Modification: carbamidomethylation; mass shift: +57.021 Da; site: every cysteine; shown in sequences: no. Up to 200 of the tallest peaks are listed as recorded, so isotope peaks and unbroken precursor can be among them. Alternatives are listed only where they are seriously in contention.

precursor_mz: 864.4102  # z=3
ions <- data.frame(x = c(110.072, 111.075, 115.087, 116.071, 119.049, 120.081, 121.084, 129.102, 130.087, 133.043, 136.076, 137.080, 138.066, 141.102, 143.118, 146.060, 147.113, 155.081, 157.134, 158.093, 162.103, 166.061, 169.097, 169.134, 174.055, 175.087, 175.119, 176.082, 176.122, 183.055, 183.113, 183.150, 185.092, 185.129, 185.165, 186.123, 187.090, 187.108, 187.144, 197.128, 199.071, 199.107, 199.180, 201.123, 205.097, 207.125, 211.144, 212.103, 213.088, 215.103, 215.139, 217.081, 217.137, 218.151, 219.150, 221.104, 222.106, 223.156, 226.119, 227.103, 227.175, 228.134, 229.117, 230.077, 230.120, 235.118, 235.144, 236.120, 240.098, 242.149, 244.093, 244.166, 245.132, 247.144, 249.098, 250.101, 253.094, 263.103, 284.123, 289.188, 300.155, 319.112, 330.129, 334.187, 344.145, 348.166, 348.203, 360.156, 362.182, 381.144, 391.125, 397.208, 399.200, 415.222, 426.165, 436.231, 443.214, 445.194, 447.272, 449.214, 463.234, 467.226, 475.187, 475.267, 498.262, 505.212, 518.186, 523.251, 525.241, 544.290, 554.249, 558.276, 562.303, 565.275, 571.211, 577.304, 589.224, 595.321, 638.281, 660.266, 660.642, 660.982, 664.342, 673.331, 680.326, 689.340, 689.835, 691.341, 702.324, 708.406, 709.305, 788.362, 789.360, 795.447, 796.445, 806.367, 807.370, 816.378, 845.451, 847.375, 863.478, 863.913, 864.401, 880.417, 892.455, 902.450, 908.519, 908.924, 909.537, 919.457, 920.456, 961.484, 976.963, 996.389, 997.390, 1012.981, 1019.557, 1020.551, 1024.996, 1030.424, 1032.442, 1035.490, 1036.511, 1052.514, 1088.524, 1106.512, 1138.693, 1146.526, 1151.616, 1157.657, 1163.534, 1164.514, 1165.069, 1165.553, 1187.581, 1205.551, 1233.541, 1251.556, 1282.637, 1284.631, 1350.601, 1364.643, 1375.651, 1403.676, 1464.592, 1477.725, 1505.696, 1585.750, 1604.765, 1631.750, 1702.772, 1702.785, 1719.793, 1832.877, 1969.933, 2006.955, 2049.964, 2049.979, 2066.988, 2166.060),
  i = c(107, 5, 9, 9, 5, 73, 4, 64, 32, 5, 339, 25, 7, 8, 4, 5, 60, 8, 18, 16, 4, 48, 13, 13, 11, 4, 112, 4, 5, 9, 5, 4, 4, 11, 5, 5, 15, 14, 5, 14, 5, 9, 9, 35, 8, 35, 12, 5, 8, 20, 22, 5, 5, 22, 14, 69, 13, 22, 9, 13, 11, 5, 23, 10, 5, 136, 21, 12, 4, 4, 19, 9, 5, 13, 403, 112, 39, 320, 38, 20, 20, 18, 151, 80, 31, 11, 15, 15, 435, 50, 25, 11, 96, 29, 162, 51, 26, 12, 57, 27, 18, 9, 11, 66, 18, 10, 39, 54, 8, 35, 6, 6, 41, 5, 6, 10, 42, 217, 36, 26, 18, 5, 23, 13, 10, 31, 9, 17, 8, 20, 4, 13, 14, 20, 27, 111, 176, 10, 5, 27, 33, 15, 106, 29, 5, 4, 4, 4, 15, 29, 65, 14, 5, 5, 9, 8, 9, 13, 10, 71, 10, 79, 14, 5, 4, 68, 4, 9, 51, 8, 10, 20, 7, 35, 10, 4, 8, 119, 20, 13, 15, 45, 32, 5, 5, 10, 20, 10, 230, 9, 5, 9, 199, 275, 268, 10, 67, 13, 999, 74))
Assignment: DFYVPHIDVENRPESEVEAW[Trp->Kynurenin]R
How sure: highly likely, 85%
Could also be: anything else (less likely, 15%)
Calculated mass: 2590.2088 Da
Precursor error: -0.0 ppm
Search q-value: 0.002
Source protein: RNA helicase (LOC118273073, A0A9R0D9X5)
Position in protein: 71-91
Organism: Spodoptera frugiperda
Measured neutral mass: 2590.209 Da
Residues the ladder does not order: D1-F2, E10-R12, P13-E14, S15-E16, A19-W20
Ion assignments:
- y17, 2066.988
- immonium Y, 136.076
- b2, 263.103
- y15, 1832.877
- y16, 1969.933
- y13, 1604.765
- y14, 1719.793
- b3, 426.165
- internal-PH, 235.118
- y1, 175.119
- immonium H, 110.072
- internal-VPH, 334.187
- y18, 2166.060
- immonium F, 120.081
- y9, 1106.512
- y17-NH3, 2049.964
- internal-VPHI, 447.272
- y3, 436.231
- internal-PH-CO, 207.125
- internal-ID-CO, 201.123
- internal-DVE, 344.145
- y7, 880.417
- immonium Y isotope, 137.080
- y5, 664.342
- internal-ID, 229.117
- y12, 1505.696
- internal-VEA, 300.155
- internal-DV, 215.103
- internal-EN, 244.093
- internal-PHIDVE, 691.341
- y1-NH3, 158.093
- internal-PHI, 348.203
- internal-DV-CO, 187.108
- internal-VP, 197.128
- internal-PE, 227.103
- internal-VP-CO, 169.134
- internal-PH isotope, 236.120
- internal-ESEV, 445.194
- y2-NH3, 348.166
- y17-H2O++, 1024.996
- internal-PE-CO, 199.107
- y19++, 1165.069
- y4, 565.275
- immonium H isotope, 111.075
- y14-NH3, 1702.772
- y16-NH3++, 976.963
- y1 isotope, 176.122
- internal-ES, 217.081
- internal-ES-H2O, 199.071
- internal-ID isotope, 230.120
- immonium F isotope, 121.084

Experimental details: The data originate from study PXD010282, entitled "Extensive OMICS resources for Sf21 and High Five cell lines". Organisms in this study: Spodoptera frugiperda and Trichoplusia ni. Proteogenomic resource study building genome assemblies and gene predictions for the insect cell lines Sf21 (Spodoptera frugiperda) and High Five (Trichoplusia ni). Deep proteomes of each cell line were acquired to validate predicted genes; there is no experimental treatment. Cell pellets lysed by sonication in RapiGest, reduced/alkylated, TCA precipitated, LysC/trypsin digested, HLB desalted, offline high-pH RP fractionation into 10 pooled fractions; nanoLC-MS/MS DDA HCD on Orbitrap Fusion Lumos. Conditions of this sample: strain: Sf21; material: cells; extract: tryptic peptides, high pH reversed-phase prefractionated; method: MaxQuant Andromeda peak list, HCD FTMS. The digest was prepared with trypsin. Multiply charged fragments may be listed at their singly charged m/z, since the data were charge-deconvoluted.